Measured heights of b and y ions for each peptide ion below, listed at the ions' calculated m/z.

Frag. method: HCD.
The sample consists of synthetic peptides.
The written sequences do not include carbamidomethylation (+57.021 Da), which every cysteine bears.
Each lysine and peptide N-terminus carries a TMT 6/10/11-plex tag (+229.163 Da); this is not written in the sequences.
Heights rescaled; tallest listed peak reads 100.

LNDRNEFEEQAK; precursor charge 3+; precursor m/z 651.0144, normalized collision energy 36
343.2543[18%] (b1)
364.7163[18%] (b4^2)
376.2757[100%] (y1)
447.3128[73%] (y2)
457.2972[9%] (b2)
486.2590[27%] (b6^2)
572.3242[55%] (b3)
575.3714[55%] (y3)
624.3145[36%] (b8^2)
688.8358[27%] (b9^2)
690.3595[45%] (y9^2)
704.4140[55%] (y4)
752.8651[18%] (b10^2)
804.8944[18%] (y11^2)
833.4566[36%] (y5)
980.5250[36%] (y6)
1109.5676[45%] (y7)

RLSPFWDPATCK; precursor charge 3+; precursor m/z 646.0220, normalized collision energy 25
319.1807[1%] (y3^2)
376.2757[2%] (y1)
403.2256[17%] (y5^2)
415.7579[1%] (b5^2)
460.7391[2%] (y6^2)
508.7976[4%] (b6^2)
536.3064[5%] (y2)
566.3110[100%] (b7^2)
614.8375[4%] (b8^2)
637.3541[8%] (y3)
650.3560[7%] (b9^2)
700.8798[3%] (b10^2)
708.3912[3%] (y4)
805.4440[49%] (y5)
830.5086[1%] (b5)
920.4709[3%] (y6)
1016.5879[2%] (b6)
1131.6149[9%] (b7)

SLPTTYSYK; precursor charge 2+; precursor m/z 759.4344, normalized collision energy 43
317.2022[100%] (b1)
376.2757[23%] (y1)
430.2863[34%] (b2)
527.3391[2%] (b3)
539.3391[12%] (y2)
626.3711[16%] (y3)
628.3867[5%] (b4)
729.4344[4%] (b5)
789.4344[5%] (y4)
890.4821[4%] (y5)
892.4977[2%] (b6)
991.5298[2%] (y6)
1088.5825[5%] (y7)

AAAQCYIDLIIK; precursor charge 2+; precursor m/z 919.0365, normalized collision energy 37
301.2073[42%] (b1)
372.2444[47%] (b2)
376.2757[100%] (y1)
443.2816[41%] (b3)
489.3598[58%] (y2)
571.3401[42%] (b4)
602.4438[26%] (y3)
715.5280[46%] (y4)
731.3708[35%] (b5)
830.5549[24%] (y5)
894.4341[31%] (b6)
943.6389[11%] (y6)
1007.5182[18%] (b7)
1106.7023[7%] (y7)
1122.5452[67%] (b8)
1235.6292[32%] (b9)
1266.7329[9%] (y8)
1348.7133[18%] (b10)
1394.7915[5%] (y9)
1461.7974[7%] (b11)
1465.8286[5%] (y10)
1536.8657[4%] (y11)